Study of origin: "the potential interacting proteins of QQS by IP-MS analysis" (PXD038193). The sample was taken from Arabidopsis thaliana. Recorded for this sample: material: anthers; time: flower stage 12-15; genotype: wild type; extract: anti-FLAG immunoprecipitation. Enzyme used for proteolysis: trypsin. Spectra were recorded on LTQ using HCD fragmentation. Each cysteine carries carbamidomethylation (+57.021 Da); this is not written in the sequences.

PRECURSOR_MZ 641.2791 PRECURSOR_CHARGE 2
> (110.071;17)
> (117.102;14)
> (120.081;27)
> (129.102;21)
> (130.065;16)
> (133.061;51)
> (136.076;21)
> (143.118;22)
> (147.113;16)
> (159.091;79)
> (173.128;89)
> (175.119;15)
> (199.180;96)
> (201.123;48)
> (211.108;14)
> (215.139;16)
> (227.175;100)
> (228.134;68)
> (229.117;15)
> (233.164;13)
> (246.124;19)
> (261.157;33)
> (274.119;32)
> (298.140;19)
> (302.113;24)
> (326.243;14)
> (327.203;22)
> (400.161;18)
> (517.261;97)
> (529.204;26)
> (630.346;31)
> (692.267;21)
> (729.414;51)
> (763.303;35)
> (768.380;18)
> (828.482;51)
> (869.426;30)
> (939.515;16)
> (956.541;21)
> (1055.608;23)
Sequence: DFHEYAISWN (confident)
PTMs: none
Mass error: -2.0 ppm
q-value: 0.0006
Observed mass: 1280.544 Da
Specificity: one end was not made by the enzyme
Order not shown by the fragments: D1-H3, I7-W9
Marked peaks: imm. W 159.091, y1+ 133.061, b6+ 763.303, imm. F 120.081, b4+ 529.204, y2-NH3+ 302.113, imm. Y 136.076, b5+ 692.267, b3+ 400.161, imm. H 110.071